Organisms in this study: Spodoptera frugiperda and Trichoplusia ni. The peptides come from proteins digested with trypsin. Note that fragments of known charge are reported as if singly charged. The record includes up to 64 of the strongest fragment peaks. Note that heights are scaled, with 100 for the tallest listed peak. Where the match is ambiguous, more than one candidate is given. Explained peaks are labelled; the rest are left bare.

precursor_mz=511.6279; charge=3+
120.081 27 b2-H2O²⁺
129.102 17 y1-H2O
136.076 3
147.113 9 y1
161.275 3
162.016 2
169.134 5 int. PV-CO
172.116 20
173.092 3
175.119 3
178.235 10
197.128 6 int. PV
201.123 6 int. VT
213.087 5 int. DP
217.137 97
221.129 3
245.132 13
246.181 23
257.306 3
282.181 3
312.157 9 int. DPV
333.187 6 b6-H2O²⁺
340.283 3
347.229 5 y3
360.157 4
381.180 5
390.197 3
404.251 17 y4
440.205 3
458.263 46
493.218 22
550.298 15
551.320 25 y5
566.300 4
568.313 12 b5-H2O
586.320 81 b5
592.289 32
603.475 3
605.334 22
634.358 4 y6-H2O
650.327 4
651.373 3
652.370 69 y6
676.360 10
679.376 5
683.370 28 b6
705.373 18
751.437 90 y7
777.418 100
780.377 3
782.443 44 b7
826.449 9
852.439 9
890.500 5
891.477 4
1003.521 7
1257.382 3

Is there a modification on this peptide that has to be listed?
Modifications to report: none.

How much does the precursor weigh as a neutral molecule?
From (m/z − 1.00728) × 3 we get 1531.862 Da.

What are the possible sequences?
KQLTDPVVTFGSLK
Match probability: 99%

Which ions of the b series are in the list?
b5, b6 and b7.

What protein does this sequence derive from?
Endoplasmic reticulum resident protein 44 isoform X2 (LOC113504396, A0A7E5WP10, Trichoplusia ni), residues 238 to 251.

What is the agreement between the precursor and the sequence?
m/z calculated: 511.6276. Resulting error: +0.6 ppm.